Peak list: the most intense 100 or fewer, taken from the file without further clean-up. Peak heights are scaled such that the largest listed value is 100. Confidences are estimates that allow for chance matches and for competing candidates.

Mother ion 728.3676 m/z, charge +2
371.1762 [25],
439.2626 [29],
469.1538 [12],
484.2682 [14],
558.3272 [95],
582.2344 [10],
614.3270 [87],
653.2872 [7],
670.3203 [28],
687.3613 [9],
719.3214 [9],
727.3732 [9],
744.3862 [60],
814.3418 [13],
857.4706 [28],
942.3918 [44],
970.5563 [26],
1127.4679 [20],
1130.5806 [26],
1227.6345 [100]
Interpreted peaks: 371.18: int. PC[+57.0215]L; 439.26: int. PGVGK; 469.15: b4-NH3; 558.33: y6; 582.23: b5-NH3; 614.33: y12(2+); 670.32: int. PC[+57.0215]LIGE; 687.36: y7; 744.39: y8; 857.47: y9; 970.56: y10; 1130.58: y11; 1227.63: y12
First choice: NNPC[+57.0215]LIGEPGVGKT - confident
PTMs: carbamidomethylation on C4
Formula: C61H102N18O21S
Share of listed intensity explained: 82%
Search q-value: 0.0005
Observed mass: 1454.721 Da
Specificity: one end was not made by the enzyme
Order not shown by the fragments: P9-T14

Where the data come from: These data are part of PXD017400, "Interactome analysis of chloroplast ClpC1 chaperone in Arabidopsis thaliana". The sample was sourced from Arabidopsis thaliana. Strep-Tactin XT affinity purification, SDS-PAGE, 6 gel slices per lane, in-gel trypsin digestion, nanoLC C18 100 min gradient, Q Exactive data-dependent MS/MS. Experimental condition: material: rosette leaf, StrepTactin affinity eluate. The digest was prepared with trypsin. MS/MS acquired on Q Exactive.